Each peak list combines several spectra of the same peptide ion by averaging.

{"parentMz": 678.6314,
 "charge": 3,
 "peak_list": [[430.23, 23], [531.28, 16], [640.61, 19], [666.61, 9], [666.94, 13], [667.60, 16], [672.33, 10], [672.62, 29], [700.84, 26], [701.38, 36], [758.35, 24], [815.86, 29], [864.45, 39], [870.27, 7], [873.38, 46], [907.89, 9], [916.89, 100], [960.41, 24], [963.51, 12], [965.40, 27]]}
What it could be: {"NSSDDDGDQHVYGLTPASR": "99%"}
PTMs: none | Chemical formula: C82H124N26O35 | Bond coverage: 12 of 18
Labelled peaks: 916.89: y17(2+), 873.38: y16(2+), 864.45: y8, 701.38: y7, 815.86: y15(2+), 672.62: prec-18(3+), 700.84: y13(2+), 758.35: y14(2+), 960.41: y18(2+), 430.23: y4, 640.61: y18(3+), 531.28: y5, 963.51: y9, 672.33: y12(2+), 907.89: y17-18(2+)

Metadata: Species sampled: Zea mays. Precursors were fragmented using CID.